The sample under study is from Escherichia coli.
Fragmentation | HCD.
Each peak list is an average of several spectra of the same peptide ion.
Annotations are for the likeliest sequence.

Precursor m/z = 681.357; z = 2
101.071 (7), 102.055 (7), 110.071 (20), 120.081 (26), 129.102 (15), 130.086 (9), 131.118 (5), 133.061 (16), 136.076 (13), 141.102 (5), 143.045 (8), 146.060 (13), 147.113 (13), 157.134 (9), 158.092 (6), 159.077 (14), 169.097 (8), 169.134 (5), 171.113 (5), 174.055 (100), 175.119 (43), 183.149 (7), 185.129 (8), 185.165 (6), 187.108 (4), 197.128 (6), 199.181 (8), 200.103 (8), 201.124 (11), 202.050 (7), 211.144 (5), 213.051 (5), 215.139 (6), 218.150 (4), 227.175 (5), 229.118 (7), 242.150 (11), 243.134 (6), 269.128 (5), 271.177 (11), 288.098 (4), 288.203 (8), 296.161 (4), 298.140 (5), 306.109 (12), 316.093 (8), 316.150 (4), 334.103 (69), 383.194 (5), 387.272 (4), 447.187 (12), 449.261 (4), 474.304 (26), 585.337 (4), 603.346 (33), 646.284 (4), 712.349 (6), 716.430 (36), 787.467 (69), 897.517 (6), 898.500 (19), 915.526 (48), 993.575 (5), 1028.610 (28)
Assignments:
175.119  y1
288.203  y2
387.272  y3
474.304  y4
603.346  y5
716.430  y6
787.467  y7
915.526  y8
1028.610  y9
334.103  b2
447.187  b3
646.284  b5
158.092  y1-NH3
271.177  y2-NH3
585.337  y5-H2O
897.517  y8-H2O
898.500  y8-NH3
449.261  y8-H2O++
316.093  b2-H2O
306.109  a2
157.134  int. AI-CO
169.097  int. SV-H2O
185.129  int. AI
187.108  int. SV
200.103  int. QA
215.139  int. IE-CO
242.150  int. LQ
243.134  int. IE
298.140  int. ESV-H2O
316.150  int. ESV
101.071  imm Q
102.055  imm E
Peptide candidates:
1. DW(diox)LQAIESVIR (near certain)
Chemical formula: C60H96N16O20
Explained intensity: 59%
Source protein: Pyruvate dehydrogenase E1 component (aceE, P0AFG8)
Residues the ladder does not order: D1-W2